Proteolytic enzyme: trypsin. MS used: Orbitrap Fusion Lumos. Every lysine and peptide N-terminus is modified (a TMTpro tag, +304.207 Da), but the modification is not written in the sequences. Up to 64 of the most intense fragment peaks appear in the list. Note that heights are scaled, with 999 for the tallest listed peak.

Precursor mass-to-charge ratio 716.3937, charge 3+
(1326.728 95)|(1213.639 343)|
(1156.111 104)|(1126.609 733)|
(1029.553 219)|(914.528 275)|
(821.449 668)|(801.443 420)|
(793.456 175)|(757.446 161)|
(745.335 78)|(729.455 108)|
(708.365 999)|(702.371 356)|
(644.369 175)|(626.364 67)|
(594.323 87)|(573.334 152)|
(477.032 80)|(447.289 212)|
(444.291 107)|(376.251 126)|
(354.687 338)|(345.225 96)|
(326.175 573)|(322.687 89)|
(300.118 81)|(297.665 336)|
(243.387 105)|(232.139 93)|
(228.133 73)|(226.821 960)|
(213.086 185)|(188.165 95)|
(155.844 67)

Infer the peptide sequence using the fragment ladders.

Precursor: m/z 716.3937; charge: 3+; neutral mass: 2146.159 Da.

y-ion series, C-terminus onward, starting at 19.018 (water plus a proton):
y2 232.139: +213.121 = a mass that would fit G + R, or N + V
y3 345.225: +113.086 = L/I
y4 444.291: +99.066 = V
y5 573.334: +129.043 = E
y6 702.371: +129.037 = E
y7 801.443: +99.072 = V
y8 914.528: +113.085 = L/I
y9 1029.553: +115.025 = D
y10 1126.609: +97.056 = P
y11 1213.639: +87.030 = S
y12 1326.728: +113.089 = L/I
Last y -> MH+ (whole peptide): 820.44 = a stretch that the mass alone does not identify

b series from the N-terminal end, starting value H+ (1.007):
b1 376.251: +375.244 = A with the terminal +304.21
b2 447.289: +71.038 = A
b3 594.323: +147.034 = M(+15.99)
b(n) 708.365: +114.042 = a gap consistent with N, or G + G
b(n) 821.449: +113.084 = L/I

From these steps alone: AAM[+15.9949]<114.042>LLSPDLVEEVL<213.121>. Each L may be isoleucine.

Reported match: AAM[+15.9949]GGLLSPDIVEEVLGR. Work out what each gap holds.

114.042: GG, 114.043 by calculation
213.121: GR, 213.123 by calculation
The peptide's calculated mass is 2146.163 Da.

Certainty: confident, 99%
Marked peaks: 232.139 y2; 345.225 y3; 444.291 y4; 573.334 y5; 702.371 y6; 801.443 y7; 914.528 y8; 1029.553 y9; 1126.609 y10; 1213.639 y11; 1326.728 y12; 376.251 b1; 447.289 b2; 594.323 b3; 708.365 b5; 821.449 b6; 644.369 b5-CH4SO; 757.446 b6-CH4SO; 793.456 a6; 213.086 PD internal; 228.133 GGL internal; 300.118 SPD internal